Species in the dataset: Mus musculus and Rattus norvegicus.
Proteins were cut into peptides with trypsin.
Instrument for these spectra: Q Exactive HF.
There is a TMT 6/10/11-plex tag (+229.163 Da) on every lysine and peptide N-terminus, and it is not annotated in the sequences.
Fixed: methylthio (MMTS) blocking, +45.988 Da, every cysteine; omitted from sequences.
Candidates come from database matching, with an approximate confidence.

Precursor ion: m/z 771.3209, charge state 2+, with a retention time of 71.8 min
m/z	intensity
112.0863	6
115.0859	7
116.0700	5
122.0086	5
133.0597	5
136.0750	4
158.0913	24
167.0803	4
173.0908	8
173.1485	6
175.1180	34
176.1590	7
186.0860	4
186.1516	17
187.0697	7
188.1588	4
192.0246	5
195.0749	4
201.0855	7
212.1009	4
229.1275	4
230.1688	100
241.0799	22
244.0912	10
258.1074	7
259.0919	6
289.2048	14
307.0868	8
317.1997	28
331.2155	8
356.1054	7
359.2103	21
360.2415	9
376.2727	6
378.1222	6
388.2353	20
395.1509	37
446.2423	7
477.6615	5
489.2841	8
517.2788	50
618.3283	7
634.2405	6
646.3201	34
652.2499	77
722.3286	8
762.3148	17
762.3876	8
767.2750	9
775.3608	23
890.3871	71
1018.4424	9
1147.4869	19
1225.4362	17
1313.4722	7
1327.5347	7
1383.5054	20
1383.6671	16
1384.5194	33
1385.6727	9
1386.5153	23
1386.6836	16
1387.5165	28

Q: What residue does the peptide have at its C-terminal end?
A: The residue is arginine (R).

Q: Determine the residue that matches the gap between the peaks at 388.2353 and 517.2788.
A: Here the gap is 129.0435, a match for glutamate (E) with its residue mass of 129.0426.

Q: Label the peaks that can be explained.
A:
* 112.0863 = Imm-R-NH3
* 158.0913 = y_1-NH3
* 173.0908 = internal AE-CO
* 175.1180 = y_1
* 201.0855 = internal AE
* 230.1688 = cleaved tag
* 241.0799 = internal EE-H2O
* 244.0912 = internal DQ
* 258.1074 = internal QE
* 259.0919 = internal EE
* 289.2048 = a_1
* 307.0868 = y_2-NH3
* 317.1997 = b_1
* 360.2415 = a_2
* 378.1222 = y_3-NH3
* 388.2353 = b_2
* 395.1509 = y_3
* 489.2841 = a_3
* 517.2788 = b_3
* 618.3283 = a_4
* 634.2405 = y_5-H2O
* 646.3201 = b_4
* 652.2499 = y_5
* 762.3148 = parent-H2O^2
* 767.2750 = y_6
* 775.3608 = b_5
* 890.3871 = b_6
* 1018.4424 = b_7
* 1147.4869 = b_8
* 1225.4362 = y_10

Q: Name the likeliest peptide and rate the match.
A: {"SAEEEDQEACR": 0.99}

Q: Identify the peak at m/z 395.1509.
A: m/z 395.1509 is labelled y_3, which refers to the last 3 residues (ACR), charge 1+.

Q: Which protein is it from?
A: Nestin (Nes, P21263, Rattus norvegicus), residues 773 to 783.

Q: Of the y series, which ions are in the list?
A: y1, y3, y5, y6 and y10.